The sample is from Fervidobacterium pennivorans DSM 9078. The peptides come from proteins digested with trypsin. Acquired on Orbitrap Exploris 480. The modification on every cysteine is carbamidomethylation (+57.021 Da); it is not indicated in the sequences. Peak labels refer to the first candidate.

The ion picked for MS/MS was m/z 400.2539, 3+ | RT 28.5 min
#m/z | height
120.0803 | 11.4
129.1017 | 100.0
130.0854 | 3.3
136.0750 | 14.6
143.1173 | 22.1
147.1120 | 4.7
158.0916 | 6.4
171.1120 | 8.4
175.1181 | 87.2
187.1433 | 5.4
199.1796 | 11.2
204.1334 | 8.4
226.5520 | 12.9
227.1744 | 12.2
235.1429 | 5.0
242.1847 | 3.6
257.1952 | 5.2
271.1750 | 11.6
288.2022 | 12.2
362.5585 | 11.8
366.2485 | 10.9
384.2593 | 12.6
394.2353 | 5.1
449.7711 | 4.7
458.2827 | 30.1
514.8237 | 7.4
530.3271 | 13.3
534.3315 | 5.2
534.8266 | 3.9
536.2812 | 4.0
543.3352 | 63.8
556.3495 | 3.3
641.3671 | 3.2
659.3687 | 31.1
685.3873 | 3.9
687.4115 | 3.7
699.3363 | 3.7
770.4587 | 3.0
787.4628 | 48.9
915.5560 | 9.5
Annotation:
y1+ +R 175.12
y2+ +L 288.20
y4+ +EI 530.33
y5+ +E 659.37
y6+ +K 787.46
y6++ 394.24
y7+ +K 915.56
y7++ 458.28
y8++ +L 514.82
y9++ +G 543.34
y9+++ 362.56
b2+ +LG 171.11
y1-NH3+ 158.09
y2-NH3+ 271.18
y3-NH3+ 384.26
y7-NH3++ 449.77
y9-H2O++ 534.33
y9-NH3++ 534.83
a2+ 143.12
int IL-CO 199.18
int IL 227.17
int LK 242.18
int KK 257.20
Top hit: LGLKKEEILR, probability 0.99
Modifications: none
Molecular formula: C54H99N15O15
Precursor mass error: -3.9 ppm
Cleavages seen: 8 of 9
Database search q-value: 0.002
Taxon: Fervidobacterium pennivorans
Neutral mass: 1197.740 Da
Stretches of unproven order: E7-I8